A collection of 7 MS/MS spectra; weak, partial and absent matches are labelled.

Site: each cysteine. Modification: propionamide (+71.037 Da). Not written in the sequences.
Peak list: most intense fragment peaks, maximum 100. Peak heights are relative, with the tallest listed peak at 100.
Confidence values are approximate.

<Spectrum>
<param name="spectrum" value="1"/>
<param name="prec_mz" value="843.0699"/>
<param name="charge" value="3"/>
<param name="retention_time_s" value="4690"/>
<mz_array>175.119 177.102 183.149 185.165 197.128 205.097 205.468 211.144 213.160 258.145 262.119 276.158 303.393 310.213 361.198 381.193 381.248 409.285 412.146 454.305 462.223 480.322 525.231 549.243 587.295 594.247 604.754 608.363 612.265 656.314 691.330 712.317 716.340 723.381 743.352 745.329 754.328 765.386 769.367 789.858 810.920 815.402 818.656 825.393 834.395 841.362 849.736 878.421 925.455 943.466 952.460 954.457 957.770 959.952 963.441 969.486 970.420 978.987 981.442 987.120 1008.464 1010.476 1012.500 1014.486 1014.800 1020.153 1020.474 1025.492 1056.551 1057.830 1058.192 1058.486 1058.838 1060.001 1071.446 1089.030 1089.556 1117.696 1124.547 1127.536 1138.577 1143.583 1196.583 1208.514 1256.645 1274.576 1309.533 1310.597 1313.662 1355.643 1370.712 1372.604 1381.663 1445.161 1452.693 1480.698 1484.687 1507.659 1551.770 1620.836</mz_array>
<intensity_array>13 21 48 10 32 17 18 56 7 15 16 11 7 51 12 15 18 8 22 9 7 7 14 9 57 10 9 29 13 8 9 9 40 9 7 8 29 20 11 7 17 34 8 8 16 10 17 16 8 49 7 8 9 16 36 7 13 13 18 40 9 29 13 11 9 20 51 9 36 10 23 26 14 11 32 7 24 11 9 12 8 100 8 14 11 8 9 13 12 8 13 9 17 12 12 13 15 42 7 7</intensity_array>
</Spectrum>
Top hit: GFGFVTYATVEEVDAAM[Oxidation]N[Deamidated]ARPHK (prob. 90%)
Chemical formula: C112H167N29O36S
Calculated mass: 2526.1849 Da
Mass error: +1.2 ppm
Backbone bonds with an ion: 11 of 22
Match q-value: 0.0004
Observed mass: 2526.188 Da
Peak labels: [(177.102, "a_2"), (205.097, "b_2"), (262.119, "b_3"), (608.363, "y_5"), (825.393, "b_8-H2O"), (834.395, "y_15-NH3++"), (878.421, "y_16++"), (959.952, "y_17++"), (1010.476, "y_18++"), (1012.500, "y_9"), (1060.001, "y_19++"), (1124.547, "y_20-H2O++"), (1127.536, "y_10"), (1355.643, "y_12"), (1484.687, "y_13")]

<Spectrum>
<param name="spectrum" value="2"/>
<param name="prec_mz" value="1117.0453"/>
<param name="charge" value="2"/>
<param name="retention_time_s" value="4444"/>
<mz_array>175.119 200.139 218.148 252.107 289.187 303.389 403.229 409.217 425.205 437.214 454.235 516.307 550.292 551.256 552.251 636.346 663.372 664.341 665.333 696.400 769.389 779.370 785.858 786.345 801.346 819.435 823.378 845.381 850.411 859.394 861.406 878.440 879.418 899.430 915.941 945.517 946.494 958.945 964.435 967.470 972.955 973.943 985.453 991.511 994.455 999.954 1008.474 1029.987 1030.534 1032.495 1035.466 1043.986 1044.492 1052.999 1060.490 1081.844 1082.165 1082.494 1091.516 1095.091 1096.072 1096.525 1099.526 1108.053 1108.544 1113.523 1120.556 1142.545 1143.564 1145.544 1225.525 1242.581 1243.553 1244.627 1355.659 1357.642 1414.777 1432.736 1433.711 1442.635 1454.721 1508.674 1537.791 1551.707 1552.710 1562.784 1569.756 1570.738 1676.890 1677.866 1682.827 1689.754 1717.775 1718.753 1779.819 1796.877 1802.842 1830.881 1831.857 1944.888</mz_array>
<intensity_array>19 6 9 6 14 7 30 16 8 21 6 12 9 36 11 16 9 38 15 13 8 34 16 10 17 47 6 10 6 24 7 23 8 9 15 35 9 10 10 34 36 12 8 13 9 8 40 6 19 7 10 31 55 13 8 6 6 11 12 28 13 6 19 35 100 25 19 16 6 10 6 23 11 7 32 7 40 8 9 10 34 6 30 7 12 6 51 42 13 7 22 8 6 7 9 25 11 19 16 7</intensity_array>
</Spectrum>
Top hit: LGEHNIDVLEGNEQFINAAK and a sodium ion in place of a proton (+21.982 Da), position not fixed by the fragments (prob. 90%)
Source protein: Trypsin (P00761)
Observed mass: 2232.076 Da
Peak labels: [(200.139, "y_2-H2O"), (218.148, "y_2"), (252.107, "internal HN"), (289.187, "y_3"), (403.229, "y_4"), (409.217, "a_4"), (437.214, "b_4"), (516.307, "y_5"), (551.256, "b_5"), (636.346, "a_6"), (663.372, "y_6"), (664.341, "b_6"), (779.370, "b_7"), (785.858, "b_14++"), (859.394, "b_15++"), (861.406, "b_8-NH3"), (878.440, "b_8"), (915.941, "b_16++"), (958.945, "y_17-NH3++"), (964.435, "b_17-NH3++"), (967.470, "y_17++"), (972.955, "b_17++"), (991.511, "b_9"), (999.954, "b_18-NH3++"), (1008.474, "b_18++"), (1035.466, "b_19-NH3++"), (1043.986, "b_19++"), (1044.492, "b_19++ 13C"), (1060.490, "y_19++"), (1096.525, "y_10-NH3"), (1108.053, "p-H2O++"), (1108.544, "p-NH3++"), (1113.523, "y_10"), (1120.556, "b_10"), (1225.525, "y_11-NH3"), (1242.581, "y_11"), (1355.659, "y_12"), (1442.635, "b_13"), (1454.721, "y_13"), (1552.710, "b_14-H2O"), (1569.756, "y_14"), (1570.738, "b_14"), (1682.827, "y_15"), (1717.775, "b_15"), (1779.819, "y_16-NH3"), (1796.877, "y_16"), (1830.881, "b_16"), (1944.888, "b_17")]

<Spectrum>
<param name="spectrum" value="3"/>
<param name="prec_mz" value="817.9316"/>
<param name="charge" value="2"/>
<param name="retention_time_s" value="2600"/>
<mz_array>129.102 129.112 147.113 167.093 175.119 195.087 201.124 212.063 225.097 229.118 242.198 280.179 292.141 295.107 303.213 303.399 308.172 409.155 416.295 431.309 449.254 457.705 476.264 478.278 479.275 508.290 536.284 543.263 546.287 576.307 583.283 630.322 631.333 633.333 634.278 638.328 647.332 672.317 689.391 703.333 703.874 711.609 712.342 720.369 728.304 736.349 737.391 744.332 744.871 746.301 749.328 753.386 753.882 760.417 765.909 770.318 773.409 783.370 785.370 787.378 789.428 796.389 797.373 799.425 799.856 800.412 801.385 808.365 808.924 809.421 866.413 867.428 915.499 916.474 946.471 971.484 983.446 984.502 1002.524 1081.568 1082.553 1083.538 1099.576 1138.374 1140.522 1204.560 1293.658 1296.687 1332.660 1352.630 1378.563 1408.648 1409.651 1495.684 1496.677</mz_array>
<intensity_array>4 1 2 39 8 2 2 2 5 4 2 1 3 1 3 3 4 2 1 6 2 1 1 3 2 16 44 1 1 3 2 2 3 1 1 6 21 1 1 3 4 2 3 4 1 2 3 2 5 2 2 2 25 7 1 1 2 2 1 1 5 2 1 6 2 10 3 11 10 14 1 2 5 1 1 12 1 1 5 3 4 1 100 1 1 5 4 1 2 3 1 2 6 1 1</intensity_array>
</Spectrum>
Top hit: no peptide assigned
Observed mass: 1633.849 Da

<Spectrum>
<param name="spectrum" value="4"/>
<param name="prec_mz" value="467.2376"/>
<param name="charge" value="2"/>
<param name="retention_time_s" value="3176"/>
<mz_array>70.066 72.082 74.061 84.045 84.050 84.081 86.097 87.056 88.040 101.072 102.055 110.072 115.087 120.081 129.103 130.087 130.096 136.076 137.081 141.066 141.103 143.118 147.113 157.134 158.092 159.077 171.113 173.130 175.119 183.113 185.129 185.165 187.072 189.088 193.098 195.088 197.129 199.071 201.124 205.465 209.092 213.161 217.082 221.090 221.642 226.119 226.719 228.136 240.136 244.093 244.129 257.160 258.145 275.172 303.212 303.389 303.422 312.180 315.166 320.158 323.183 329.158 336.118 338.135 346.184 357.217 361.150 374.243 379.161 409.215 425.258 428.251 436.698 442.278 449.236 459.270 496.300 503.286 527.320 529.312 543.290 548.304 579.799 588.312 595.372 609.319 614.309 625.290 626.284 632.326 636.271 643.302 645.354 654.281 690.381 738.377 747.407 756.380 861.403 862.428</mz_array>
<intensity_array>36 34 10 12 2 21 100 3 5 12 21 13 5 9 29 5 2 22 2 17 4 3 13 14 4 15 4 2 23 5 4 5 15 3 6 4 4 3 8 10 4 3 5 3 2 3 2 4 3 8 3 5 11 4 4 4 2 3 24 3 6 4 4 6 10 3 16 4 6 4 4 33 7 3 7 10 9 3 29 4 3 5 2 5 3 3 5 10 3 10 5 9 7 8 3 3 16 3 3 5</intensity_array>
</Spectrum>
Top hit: ADGYVLE[Dehydrated]GK (prob. 75%); ADGYVLGE[Dehydrated]K (prob. 15%)
Observed mass: 932.461 Da
Peak labels for the first candidate: [(72.082, "immonium V"), (84.081, "immonium K-NH3"), (86.097, "immonium L/I"), (88.040, "immonium D"), (129.103, "y_1-H2O"), (130.087, "y_1-NH3"), (136.076, "immonium Y"), (137.081, "immonium Y 13C"), (147.113, "y_1"), (159.077, "a_2"), (187.072, "b_2"), (244.093, "b_3"), (315.166, "y_3"), (320.158, "internal GYV"), (336.118, "internal DGY"), (428.251, "y_4"), (527.320, "y_5"), (690.381, "y_6"), (747.407, "y_7"), (862.428, "y_8")]

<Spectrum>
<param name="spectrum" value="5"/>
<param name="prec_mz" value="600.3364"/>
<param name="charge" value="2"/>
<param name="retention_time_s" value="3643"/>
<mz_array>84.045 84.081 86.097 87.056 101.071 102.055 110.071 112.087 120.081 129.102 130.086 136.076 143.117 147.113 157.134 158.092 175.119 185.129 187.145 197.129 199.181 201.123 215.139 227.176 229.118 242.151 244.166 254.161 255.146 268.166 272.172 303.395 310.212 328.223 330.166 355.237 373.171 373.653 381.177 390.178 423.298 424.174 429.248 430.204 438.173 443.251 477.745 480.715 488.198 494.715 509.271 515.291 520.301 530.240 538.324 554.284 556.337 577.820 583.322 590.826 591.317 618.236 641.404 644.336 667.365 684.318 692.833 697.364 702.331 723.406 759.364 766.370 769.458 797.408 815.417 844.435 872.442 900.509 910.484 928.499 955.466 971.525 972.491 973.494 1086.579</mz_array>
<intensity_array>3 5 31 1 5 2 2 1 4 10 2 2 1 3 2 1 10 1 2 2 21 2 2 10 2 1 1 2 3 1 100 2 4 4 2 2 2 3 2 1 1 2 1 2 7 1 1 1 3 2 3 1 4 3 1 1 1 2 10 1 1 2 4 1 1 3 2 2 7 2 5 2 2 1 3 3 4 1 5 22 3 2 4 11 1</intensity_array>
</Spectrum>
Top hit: LLTLDEKDPR (prob. 99%)
Chemical formula: C52H90N14O18
Calculated mass: 1198.6558 Da
Mass error: +2.1 ppm
Backbone bonds with an ion: 8 of 9
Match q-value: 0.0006
Source protein: Small ribosomal subunit protein uS4 (RPS9, P46781)
Observed mass: 1198.658 Da
Peak labels: [(84.045, "immonium E-H2O"), (84.081, "immonium K-NH3"), (86.097, "immonium L/I"), (102.055, "immonium E"), (112.087, "immonium R-NH3"), (158.092, "y_1-NH3"), (175.119, "y_1"), (187.145, "internal LT-CO"), (197.129, "internal LT-H2O"), (199.181, "a_2"), (201.123, "internal LD-CO"), (215.139, "internal LT"), (227.176, "b_2"), (229.118, "internal LD"), (254.161, "y_2-H2O"), (255.146, "y_2-NH3"), (272.172, "y_2"), (310.212, "b_3-H2O"), (328.223, "b_3"), (330.166, "internal TLD"), (373.171, "internal DEK"), (423.298, "b_4-H2O"), (443.251, "internal LTLD"), (488.198, "internal DEKD"), (515.291, "y_4"), (538.324, "b_5-H2O"), (556.337, "b_5"), (644.336, "y_5"), (667.365, "b_6-H2O"), (759.364, "y_6"), (872.442, "y_7"), (900.509, "a_8"), (910.484, "b_8-H2O"), (928.499, "b_8"), (973.494, "y_8"), (1086.579, "y_9")]

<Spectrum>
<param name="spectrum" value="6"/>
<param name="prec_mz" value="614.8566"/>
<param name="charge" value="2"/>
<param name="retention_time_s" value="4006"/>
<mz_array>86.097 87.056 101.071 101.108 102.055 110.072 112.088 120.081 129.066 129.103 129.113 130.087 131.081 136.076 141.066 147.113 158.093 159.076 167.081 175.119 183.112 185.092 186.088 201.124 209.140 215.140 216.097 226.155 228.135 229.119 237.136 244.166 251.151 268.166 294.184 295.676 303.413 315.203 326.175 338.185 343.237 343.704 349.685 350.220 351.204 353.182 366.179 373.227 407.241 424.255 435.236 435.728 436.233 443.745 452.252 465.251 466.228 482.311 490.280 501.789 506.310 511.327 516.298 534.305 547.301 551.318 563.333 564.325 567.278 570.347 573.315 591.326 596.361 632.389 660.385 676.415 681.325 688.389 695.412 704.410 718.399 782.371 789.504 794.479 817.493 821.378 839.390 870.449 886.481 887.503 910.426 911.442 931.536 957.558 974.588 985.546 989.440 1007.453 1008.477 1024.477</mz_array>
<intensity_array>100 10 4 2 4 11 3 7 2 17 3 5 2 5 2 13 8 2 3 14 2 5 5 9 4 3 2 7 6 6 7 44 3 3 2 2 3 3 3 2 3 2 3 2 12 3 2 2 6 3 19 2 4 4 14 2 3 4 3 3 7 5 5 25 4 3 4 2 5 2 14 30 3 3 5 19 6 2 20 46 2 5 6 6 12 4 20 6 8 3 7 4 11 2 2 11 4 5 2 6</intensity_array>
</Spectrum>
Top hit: PSIHVPSPAVPK (prob. 99%)
Chemical formula: C57H93N15O15
Calculated mass: 1227.6976 Da
Mass error: +0.9 ppm
Backbone bonds with an ion: 8 of 11
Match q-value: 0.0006
Source protein: DISP complex protein LRCH3 (LRCH3, Q96II8)
Observed mass: 1227.699 Da
Peak labels: [(86.097, "immonium L/I"), (101.108, "immonium K"), (110.072, "immonium H"), (129.103, "y_1-H2O"), (130.087, "y_1-NH3"), (147.113, "y_1"), (167.081, "b_2-H2O"), (185.092, "b_2"), (226.155, "y_2-H2O"), (244.166, "y_2"), (268.166, "internal PAV"), (338.185, "internal SIH"), (343.237, "y_3"), (350.220, "internal IHV"), (353.182, "internal PSPA"), (407.241, "a_4"), (435.236, "b_4"), (443.745, "b_9++"), (452.252, "internal PSPAV"), (506.310, "a_5"), (511.327, "y_5"), (516.298, "b_5-H2O"), (534.305, "b_5"), (695.412, "y_7"), (718.399, "b_7"), (794.479, "y_8"), (886.481, "b_9"), (931.536, "y_9"), (957.558, "a_10"), (985.546, "b_10")]

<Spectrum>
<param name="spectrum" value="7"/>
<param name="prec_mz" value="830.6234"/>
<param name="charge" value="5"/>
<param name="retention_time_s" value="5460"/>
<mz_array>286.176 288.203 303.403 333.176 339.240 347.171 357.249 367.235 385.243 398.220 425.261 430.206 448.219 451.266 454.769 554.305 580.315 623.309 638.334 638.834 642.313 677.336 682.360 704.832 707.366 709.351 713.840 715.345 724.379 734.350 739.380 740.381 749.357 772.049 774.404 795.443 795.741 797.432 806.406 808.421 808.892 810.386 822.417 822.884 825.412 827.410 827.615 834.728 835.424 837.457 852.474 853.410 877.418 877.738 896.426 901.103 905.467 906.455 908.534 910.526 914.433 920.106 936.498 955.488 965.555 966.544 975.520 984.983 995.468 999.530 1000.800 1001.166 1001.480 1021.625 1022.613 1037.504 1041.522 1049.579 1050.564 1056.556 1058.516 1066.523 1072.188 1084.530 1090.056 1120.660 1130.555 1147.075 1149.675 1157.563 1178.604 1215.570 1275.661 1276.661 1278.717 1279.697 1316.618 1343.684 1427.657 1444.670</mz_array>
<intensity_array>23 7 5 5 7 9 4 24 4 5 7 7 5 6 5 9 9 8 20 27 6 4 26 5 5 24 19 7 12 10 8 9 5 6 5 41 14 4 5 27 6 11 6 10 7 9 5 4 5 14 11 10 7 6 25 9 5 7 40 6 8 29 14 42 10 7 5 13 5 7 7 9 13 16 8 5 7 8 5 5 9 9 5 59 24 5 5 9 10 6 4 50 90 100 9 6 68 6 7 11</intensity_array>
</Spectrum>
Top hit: not identified
Observed mass: 4148.081 Da

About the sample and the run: Sample species: Homo sapiens. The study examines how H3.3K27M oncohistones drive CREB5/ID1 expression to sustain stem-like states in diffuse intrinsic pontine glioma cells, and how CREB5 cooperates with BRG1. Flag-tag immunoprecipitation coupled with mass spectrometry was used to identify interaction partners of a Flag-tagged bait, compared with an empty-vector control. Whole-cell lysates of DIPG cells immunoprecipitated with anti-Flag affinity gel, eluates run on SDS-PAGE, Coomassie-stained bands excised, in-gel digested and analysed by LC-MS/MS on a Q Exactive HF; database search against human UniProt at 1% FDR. Cleavage enzyme: trypsin. Measured on Q Exactive HF (HCD).